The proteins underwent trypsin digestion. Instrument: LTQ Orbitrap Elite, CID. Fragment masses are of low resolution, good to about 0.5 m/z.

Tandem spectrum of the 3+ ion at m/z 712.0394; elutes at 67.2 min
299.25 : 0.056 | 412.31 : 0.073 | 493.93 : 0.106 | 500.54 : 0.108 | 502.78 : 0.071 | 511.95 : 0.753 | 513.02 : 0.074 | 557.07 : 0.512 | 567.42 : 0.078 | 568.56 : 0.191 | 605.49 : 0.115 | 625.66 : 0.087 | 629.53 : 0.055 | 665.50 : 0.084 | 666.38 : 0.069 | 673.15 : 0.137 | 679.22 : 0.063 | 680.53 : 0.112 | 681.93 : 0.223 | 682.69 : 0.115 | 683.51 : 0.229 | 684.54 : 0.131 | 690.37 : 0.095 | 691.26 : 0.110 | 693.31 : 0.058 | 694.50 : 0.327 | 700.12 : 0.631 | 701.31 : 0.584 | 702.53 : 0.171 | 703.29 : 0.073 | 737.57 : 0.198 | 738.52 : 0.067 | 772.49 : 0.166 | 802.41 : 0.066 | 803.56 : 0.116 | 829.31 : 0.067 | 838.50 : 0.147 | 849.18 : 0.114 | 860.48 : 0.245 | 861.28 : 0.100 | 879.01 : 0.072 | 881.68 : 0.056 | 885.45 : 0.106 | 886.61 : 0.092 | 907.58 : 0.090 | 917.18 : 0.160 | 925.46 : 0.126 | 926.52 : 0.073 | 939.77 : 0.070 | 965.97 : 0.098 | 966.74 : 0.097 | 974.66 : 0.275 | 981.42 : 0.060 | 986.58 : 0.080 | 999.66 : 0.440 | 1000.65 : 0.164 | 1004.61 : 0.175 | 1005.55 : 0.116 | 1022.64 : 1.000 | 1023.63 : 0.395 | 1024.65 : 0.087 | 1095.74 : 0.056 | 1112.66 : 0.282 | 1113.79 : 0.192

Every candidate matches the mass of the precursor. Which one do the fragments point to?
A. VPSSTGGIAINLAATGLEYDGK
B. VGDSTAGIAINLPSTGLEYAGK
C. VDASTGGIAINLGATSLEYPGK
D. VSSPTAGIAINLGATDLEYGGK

Answer: B
The counts of b and y ions that match are 4 for A, 16 for B, 14 for C and 2 for D.

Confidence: 99%
Marked peaks: 567.42 is y5, 680.53 is y6 +L, 737.57 is y7 +G, 838.50 is y8 +T, 925.46 is y9 +S, 1022.64 is y10 +P, 511.95 is y10^2, 568.56 is y11^2 +L, 625.66 is y12^2 +N, 681.93 is y13^2 +I, 802.41 is y16^2 +GIA, 772.49 is b9, 885.45 is b10 +I, 999.66 is b11 +N, 500.54 is b11^2, 1112.66 is b12 +L, 557.07 is b12^2, 605.49 is b13^2 +P, 849.18 is b18^2, 965.97 is b20^2 +YA, 907.58 is y9-H2O, 1004.61 is y10-H2O, 1095.74 is b12-NH3, 738.52 is y7 isotope, 926.52 is y9 isotope, 1000.65 is b11 isotope, 1005.55 is y10-H2O isotope, 1023.63 is y10 isotope, 1113.79 is b12 isotope